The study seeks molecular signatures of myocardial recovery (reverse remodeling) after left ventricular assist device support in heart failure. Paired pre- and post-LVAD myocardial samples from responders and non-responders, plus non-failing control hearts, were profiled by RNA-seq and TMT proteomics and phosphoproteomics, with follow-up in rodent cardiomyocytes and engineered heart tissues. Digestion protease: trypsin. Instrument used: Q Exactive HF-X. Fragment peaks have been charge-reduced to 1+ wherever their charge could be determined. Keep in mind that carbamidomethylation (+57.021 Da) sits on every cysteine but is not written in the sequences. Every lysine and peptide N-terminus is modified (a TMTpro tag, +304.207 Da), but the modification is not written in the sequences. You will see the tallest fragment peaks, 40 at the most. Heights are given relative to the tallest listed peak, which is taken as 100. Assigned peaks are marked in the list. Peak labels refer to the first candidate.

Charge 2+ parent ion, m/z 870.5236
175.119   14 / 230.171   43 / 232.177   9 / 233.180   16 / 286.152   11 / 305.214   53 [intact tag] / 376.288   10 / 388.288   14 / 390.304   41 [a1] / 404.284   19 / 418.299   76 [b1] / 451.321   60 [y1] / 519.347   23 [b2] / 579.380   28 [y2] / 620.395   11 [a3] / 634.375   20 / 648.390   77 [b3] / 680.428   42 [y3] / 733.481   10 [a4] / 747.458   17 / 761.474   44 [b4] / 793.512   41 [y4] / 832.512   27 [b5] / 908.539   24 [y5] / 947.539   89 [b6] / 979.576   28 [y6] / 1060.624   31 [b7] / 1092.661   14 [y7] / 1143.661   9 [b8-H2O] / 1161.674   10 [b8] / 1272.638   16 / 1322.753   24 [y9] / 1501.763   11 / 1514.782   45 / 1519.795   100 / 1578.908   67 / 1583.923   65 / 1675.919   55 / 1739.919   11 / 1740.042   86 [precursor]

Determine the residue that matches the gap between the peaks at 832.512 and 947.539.
Spacing 115.027 -> aspartate (D), residue mass 115.027.

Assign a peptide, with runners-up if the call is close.
  ITEIADLTQK (confident)

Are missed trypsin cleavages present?
The peptide contains none.

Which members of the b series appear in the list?
b1, b2, b3, b4, b5, b6, b7 and b8.

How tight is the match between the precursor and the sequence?
Taking 870.5236 as the calculated m/z, the error equals 0.0 ppm.

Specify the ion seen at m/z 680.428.
m/z: 680.428 | Ion: y3 | Description: the last 3 residues (TQK), charge 1+